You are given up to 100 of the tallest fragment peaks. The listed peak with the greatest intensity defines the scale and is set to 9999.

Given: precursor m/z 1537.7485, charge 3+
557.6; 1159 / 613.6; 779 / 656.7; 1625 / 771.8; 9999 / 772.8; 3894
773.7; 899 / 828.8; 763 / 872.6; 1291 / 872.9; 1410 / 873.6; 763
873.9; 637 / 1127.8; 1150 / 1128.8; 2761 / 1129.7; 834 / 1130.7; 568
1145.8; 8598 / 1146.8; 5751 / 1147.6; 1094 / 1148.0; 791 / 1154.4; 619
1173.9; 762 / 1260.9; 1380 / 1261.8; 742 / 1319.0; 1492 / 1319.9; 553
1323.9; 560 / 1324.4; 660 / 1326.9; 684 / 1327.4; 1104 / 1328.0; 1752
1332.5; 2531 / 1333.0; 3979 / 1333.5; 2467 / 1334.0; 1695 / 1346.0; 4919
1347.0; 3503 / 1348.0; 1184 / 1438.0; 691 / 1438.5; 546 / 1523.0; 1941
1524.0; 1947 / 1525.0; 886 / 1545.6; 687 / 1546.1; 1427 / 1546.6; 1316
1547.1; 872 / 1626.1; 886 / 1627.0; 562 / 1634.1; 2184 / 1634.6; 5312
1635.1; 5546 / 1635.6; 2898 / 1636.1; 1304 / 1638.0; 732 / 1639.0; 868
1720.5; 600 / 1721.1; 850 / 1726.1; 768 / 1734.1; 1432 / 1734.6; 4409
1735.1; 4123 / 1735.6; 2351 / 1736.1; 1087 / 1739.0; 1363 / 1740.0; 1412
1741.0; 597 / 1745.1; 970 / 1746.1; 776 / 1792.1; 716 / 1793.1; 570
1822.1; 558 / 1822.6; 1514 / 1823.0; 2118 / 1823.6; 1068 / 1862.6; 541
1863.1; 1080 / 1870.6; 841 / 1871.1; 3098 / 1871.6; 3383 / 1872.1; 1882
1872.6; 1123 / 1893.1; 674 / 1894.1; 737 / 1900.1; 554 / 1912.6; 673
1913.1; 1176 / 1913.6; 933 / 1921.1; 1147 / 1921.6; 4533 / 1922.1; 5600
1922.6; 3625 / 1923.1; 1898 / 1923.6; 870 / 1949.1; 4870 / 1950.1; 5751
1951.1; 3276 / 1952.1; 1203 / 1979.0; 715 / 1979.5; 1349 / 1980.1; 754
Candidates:
- (tmt)-LTIVDTPGFGDAVNNSEC(cam)WK(tmt)PITDYVDQQFEQYFR | 0.99
Formula: C203[13C]8H310N48[15N]2O64S; Share of listed intensity explained: 44%; Backbone bonds with an ion: 15 of 34; Observed mass: 4610.224 Da
Fragment ions: b3 (557.6), y4 (613.6), b4 (656.7), b5 (771.8), b5 13C (772.8), b6 or y6-NH3 (872.6), y8-H2O (1127.8), y8-NH3 (1128.8), y8-NH3 13C (1129.7), y8 (1145.8), y8 13C (1146.8), b9 (1173.9), y9 (1260.9), y9 13C (1261.8), y18++ (1326.9), b11-H2O (1328.0), b20++ (1332.5), b11 (1346.0), b11 13C (1347.0), y11 (1523.0), y11 13C (1524.0), b24++ (1545.6), y24++ (1634.1), y12 (1638.0), y12 13C (1639.0), y13-H2O (1721.1), b15-H2O (1726.1), b27++ (1734.1), y13 (1739.0), y13 13C (1740.0), y28++ (1822.1), y29++ (1870.6), y30++ (1921.1), y15 (1949.1), y15 13C (1950.1)

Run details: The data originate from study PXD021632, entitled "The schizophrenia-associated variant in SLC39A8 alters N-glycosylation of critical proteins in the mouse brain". The sample under study is from Mus musculus. The sample: material: cerebral cortex; time: adult; extract: N-glycopeptides (HILIC and multi-lectin enrichment, PNGase F deglycosylated); fraction: 13. enzyme=trypsin. Instrument and fragmentation method: Orbitrap Fusion Lumos, CID. Fragments were measured at unit resolution, so match them within 0.5 m/z.